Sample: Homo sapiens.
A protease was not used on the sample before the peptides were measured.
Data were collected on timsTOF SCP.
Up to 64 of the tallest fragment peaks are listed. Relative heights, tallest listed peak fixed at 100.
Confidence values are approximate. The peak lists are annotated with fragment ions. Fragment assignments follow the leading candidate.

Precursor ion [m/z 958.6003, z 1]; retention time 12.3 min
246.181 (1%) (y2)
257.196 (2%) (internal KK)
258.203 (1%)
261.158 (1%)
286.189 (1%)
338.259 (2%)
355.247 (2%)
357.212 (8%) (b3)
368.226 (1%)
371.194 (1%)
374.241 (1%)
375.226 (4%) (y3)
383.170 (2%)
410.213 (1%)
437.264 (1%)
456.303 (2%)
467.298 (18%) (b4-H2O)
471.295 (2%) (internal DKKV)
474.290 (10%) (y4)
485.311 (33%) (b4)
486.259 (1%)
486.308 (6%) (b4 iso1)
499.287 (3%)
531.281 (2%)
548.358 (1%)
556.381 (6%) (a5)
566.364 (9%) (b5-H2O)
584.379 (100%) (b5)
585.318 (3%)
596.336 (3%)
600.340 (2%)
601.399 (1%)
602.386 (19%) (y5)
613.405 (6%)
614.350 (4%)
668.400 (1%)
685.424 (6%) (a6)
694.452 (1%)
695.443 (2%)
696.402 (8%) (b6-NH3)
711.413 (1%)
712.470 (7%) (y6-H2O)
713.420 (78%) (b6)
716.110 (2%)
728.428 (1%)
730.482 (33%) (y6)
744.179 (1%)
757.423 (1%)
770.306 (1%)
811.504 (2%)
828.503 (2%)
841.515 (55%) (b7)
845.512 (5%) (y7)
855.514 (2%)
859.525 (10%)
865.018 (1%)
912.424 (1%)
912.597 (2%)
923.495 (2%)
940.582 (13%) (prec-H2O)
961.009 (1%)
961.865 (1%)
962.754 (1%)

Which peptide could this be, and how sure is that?
LDKKVEKV, almost certain, 99%